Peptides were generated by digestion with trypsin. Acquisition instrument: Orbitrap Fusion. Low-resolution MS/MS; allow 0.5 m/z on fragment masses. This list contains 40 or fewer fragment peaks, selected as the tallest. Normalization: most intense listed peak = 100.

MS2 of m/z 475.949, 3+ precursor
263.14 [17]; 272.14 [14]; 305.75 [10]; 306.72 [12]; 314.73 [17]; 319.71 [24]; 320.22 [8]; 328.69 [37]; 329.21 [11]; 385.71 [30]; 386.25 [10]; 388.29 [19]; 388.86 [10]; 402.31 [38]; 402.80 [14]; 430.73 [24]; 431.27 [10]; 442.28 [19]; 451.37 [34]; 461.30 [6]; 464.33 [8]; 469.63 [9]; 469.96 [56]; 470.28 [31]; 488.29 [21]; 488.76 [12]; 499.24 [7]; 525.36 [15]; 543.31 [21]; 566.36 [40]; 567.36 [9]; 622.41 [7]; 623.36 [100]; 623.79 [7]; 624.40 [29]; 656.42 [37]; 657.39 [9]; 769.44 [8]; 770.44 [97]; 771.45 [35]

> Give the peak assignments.
- y1, 451.37
- y2, 566.36
- y3, 623.36
- y4, 770.44
- y4 2+, 385.71
- b2, 543.31
- b2 2+, 272.14
- b3, 656.42
- b3 2+, 328.69
- b4 2+, 402.31
- b5 2+, 430.73
- b6 2+, 488.29
- b2-H2O, 525.36
- b1 or y5 2+, 442.28
- prec-H2O 3+, 469.96
- y2 13C, 567.36
- b3 13C, 657.39
- y4 13C, 771.45

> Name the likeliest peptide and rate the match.
[+304.2071]-HTLFGDK[+304.2071]
How sure: 0.99